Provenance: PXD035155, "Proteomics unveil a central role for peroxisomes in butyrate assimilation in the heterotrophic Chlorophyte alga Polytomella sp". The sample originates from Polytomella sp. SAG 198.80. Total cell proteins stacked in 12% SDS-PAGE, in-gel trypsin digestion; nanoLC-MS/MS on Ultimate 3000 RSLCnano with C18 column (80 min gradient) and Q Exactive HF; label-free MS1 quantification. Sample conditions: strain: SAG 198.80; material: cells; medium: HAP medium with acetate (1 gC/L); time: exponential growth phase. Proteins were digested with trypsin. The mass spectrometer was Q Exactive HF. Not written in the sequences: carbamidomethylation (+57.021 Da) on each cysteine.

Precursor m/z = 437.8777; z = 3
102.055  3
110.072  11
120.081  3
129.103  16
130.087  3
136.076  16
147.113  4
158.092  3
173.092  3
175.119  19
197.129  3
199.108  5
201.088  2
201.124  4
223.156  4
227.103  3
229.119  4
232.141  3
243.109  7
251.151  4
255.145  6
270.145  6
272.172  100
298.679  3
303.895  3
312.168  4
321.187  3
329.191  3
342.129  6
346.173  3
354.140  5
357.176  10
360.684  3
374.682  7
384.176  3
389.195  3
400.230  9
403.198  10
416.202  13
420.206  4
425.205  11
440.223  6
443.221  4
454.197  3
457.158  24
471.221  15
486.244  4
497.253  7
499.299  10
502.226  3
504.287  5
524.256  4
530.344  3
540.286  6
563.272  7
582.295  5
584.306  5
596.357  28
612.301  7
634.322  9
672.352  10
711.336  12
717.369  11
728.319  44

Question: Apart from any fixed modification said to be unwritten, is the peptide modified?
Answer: No.

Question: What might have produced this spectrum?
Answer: VEQNIPEDDPR 99%

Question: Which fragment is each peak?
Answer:
mz,ion
272.172,y2+
728.319,y6+
457.158,internal PEDD
175.119,y1+
471.221,b4+
357.176,b3+
255.145,y2-NH3+
342.129,internal PED
584.306,b5+
201.124,a2+
229.119,b2+
502.226,y4+
454.197,b4-NH3+
102.055,E immonium
158.092,y1-NH3+

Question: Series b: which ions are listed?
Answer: b2, b3, b4 and b5.

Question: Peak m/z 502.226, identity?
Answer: The signal at m/z 502.226 corresponds to y4+, namely the last 4 residues (DDPR), charge 1+.

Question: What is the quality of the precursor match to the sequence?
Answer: The deviation from the calculated m/z of 437.8774 is +0.8 ppm.

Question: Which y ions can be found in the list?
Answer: y1, y2, y4 and y6.